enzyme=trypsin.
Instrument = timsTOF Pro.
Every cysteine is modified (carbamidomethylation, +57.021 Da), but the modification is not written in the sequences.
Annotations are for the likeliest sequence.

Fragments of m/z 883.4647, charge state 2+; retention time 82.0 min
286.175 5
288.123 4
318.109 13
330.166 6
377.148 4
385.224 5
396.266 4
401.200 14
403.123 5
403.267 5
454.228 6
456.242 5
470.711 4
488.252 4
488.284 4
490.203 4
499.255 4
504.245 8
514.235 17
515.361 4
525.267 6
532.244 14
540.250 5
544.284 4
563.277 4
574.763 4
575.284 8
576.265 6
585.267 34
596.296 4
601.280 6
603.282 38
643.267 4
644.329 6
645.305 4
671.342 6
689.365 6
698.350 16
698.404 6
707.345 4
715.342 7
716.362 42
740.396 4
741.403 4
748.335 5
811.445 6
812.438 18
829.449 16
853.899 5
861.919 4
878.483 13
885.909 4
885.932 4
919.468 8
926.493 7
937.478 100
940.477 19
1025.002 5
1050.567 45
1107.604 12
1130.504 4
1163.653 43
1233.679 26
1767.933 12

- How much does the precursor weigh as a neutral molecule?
  First m/z − 1.00728, then × 2: 1764.915 Da.

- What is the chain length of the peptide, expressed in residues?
  Residues: 17.

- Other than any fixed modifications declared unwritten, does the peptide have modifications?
  No, nothing to report.

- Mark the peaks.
  b3 (286.18), internal-DMA (318.11), internal-TID (330.17), b4 (401.20), a5 (504.25), b5-H2O (514.24), y5 (525.27), b5 (532.24), a6 (575.28), b6-H2O (585.27), y6 (596.30), b6 (603.28), b7-H2O (698.35), b7 (716.36), b8-H2O (811.45), b8 (829.45), y9-H2O (919.47), b9 (926.49), y9 (937.48), y10 (1050.57), y11 (1163.65)

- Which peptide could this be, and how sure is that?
  ATIDMAIIPMLAGSSFK
Probability: 99%

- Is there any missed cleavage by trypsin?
  No site was missed.

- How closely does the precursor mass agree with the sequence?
  Computed m/z 883.4650, giving -0.3 ppm error.

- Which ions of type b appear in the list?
  b3, b4, b5, b6, b7, b8 and b9.

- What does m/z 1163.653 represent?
  m/z: 1163.653 | Ion: y11 | Description: the last 11 residues (IIPMLAGSSFK), charge 1+